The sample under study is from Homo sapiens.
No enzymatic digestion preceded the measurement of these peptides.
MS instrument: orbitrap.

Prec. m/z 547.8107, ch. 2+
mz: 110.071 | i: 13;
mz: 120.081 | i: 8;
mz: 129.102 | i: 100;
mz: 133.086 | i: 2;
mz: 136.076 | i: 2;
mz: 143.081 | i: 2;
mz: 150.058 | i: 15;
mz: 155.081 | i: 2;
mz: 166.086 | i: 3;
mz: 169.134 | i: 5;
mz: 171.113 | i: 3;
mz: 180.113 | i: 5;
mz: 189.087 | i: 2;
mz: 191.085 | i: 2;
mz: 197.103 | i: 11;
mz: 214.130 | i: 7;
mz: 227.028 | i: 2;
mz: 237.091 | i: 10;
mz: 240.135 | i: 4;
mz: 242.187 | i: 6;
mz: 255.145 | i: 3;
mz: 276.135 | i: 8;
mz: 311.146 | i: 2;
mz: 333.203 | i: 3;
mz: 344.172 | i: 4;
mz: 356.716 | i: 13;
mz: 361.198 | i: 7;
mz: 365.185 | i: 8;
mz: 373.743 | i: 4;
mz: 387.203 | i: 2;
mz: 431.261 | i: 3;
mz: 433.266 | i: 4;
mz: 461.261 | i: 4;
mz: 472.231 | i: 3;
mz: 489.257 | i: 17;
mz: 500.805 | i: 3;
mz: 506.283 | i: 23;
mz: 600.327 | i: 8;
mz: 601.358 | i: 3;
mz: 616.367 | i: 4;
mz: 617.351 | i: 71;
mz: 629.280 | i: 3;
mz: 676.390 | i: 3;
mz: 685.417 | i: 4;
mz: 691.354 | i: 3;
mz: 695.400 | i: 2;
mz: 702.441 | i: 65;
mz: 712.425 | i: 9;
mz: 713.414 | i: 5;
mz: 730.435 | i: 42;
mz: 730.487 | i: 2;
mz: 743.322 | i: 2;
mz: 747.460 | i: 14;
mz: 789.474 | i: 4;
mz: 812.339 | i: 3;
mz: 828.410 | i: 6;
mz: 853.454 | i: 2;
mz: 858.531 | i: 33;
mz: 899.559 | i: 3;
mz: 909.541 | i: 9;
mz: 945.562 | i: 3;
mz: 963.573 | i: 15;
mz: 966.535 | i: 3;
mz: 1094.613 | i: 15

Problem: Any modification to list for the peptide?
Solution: None to report.

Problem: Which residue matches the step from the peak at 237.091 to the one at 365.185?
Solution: The residue mass of lysine (K) is 128.095, which matches the gap of 128.094.

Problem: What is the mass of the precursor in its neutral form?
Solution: 1093.607 Da, where the mass equals 2 times (m/z − 1.00728).

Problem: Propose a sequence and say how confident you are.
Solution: GRFQKIKSM 0.99

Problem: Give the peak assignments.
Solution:
| m/z | ion |
|---|---|
| 120.08 | immonium F |
| 150.06 | y1 |
| 197.10 | b2-17 |
| 214.13 | b2 |
| 237.09 | y2 |
| 242.19 | internal KI |
| 276.14 | internal FQ |
| 333.20 | a3 |
| 344.17 | b3-17 |
| 356.72 | b6-18^2 |
| 361.20 | b3 |
| 365.19 | y3 |
| 461.26 | a4 |
| 472.23 | b4-17 |
| 489.26 | b4 |
| 600.33 | b5-17 |
| 617.35 | b5 |
| 702.44 | a6 |
| 712.43 | b6-18 |
| 713.41 | b6-17 |
| 730.44 | b6 |
| 858.53 | b7 |
| 945.56 | b8 |
| 1094.61 | parent |